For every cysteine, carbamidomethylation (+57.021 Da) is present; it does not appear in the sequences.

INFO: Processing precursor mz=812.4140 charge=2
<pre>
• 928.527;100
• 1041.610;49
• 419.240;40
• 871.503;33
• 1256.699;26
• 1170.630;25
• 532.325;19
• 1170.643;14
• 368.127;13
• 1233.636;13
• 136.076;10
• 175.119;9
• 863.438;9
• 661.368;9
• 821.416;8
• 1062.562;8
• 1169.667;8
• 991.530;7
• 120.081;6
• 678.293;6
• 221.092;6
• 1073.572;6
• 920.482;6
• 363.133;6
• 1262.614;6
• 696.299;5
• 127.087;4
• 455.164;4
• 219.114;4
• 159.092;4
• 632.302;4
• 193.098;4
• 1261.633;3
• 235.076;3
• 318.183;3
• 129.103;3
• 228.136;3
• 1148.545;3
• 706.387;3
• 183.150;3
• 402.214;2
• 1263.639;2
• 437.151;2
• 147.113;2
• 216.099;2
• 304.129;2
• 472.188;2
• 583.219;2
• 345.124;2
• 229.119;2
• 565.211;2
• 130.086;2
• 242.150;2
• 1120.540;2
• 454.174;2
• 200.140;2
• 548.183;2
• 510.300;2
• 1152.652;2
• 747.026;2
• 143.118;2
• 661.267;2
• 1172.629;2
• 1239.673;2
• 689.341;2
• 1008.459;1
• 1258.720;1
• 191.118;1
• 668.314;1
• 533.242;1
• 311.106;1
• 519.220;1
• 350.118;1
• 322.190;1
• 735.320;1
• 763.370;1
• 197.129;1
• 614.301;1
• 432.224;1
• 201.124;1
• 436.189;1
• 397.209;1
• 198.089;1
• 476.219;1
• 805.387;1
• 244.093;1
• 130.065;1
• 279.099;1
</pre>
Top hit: GYM(+15.99)SQLGPIEIPFR (99%)
Elemental formula: C74H114N18O21S | Theoretical neutral mass: 1622.8127 Da | Error: +0.5 ppm | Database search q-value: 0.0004 | Measured neutral mass: 1622.813 Da | Order not fixed by the main ion series: G1-Y2, P8-I9
Assigned peaks: 120.081: imm(F), 136.076: imm(Y), 175.119: y1+, 193.098: a2+, 198.089: SQ-H2O internal, 216.099: SQ internal, 221.092: b2+, 235.076: M(+15.99)S internal, 242.150: QL internal, 304.129: b3-CH4SO+, 311.106: YM(+15.99) internal, 322.190: y2+, 345.124: M(+15.99)SQ-H2O internal, 350.118: b3-H2O+, 363.133: M(+15.99)SQ internal, 368.127: b3+, 397.209: GPIE internal, 402.214: y3-NH3+, 419.240: y3+, 437.151: b4-H2O+, 455.164: b4+, 476.219: M(+15.99)SQL internal, 519.220: b5-CH4SO+, 532.325: y4+, 565.211: b5-H2O+, 583.219: b5+, 632.302: b6-CH4SO+, 661.368: y5+, 678.293: b6-H2O+, 696.299: b6+, 735.320: b7-H2O+, 871.503: y7+, 928.527: y8+, 1041.610: y9+, 1152.652: y10-NH3+, 1169.667: y10+, 1239.673: y11-NH3+, 1256.699: y11+

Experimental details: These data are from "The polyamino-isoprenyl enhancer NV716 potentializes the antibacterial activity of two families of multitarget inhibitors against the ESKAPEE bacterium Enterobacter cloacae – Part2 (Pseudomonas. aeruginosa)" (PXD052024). This sample is of Pseudomonas aeruginosa BWHPSA046 origin. Sample details: strain: PAO1; material: total cell lysate; extract: streptavidin enrichment of desthiobiotin-clicked proteins. Digestion of the proteins employed trypsin. The instrument was Q Exactive Plus. Note that fragments of known charge are reported as if singly charged.